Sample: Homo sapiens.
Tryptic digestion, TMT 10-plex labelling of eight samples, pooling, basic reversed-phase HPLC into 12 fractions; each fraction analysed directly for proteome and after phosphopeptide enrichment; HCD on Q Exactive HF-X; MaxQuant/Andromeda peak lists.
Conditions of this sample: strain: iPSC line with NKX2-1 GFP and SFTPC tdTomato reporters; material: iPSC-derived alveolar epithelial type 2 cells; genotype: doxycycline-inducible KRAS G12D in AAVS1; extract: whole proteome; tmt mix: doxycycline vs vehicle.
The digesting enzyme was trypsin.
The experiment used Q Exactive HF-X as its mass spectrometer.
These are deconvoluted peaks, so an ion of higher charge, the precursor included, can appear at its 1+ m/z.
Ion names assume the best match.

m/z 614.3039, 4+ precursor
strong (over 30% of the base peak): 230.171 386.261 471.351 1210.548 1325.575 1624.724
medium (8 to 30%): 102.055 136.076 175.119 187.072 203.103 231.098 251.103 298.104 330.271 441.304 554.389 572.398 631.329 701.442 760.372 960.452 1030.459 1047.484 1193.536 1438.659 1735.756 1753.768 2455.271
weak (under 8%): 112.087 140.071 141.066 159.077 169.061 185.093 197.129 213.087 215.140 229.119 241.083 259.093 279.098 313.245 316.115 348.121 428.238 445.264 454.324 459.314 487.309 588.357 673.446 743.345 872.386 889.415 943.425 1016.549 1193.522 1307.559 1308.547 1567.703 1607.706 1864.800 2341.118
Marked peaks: 102.055 (immonium E); 112.087 (immonium R-NH3); 136.076 (immonium Y); 141.066 (int. SA-H2O); 159.077 (int. SA); 169.061 (int. EG-H2O); 175.119 (y1+); 187.072 (int. EG); 203.103 (int. TE-CO); 213.087 (int. TE-H2O); 229.119 (int. ID); 230.171 (tag ion); 231.098 (int. TE); 241.083 (int. EE-H2O); 251.103 (int. YS); 259.093 (int. EE); 279.098 (int. DY); 298.104 (int. EEG-H2O); 316.115 (int. EEG); 428.238 (y3-NH3+); 441.304 (int. K(tmt)T-H2O); 445.264 (y3+); 454.324 (b2-NH3+); 459.314 (int. K(tmt)T); 471.351 (b2+); 554.389 (b3-H2O+); 572.398 (b3+); 588.357 (int. K(tmt)TE); 631.329 (y5+); 673.446 (a4+); 701.442 (b4+); 743.345 (y6-NH3+); 760.372 (y6+); 872.386 (y7-NH3+); 889.415 (y7+); 943.425 (y8-NH3+); 960.452 (y8+); 1016.549 (b7+); 1030.459 (y9-NH3+); 1047.484 (y9+); 1193.522 (y10-NH3+); 1210.548 (y10+); 1307.559 (y11-H2O+); 1308.547 (y11-NH3+); 1325.575 (y11+); 1438.659 (y12+); 1567.703 (y13+); 1607.706 (y14-NH3+); 1624.724 (y14+); 1735.756 (y15-H2O+); 1753.768 (y15+); 1864.800 (y16-H2O+); 2341.118 (y18+)
Suggested sequence: LK(tmt)TEEGEIDYSAEEGENRR, very strong
Error: -0.3 ppm; Cleavages seen: 16 of 18; From protein: Heterogeneous nuclear ribonucleoprotein L-like (HNRNPLL, Q8WVV9); Location: 25-43; Species: Homo sapiens; Residues whose order the peaks leave open: G15-E16, N17-R18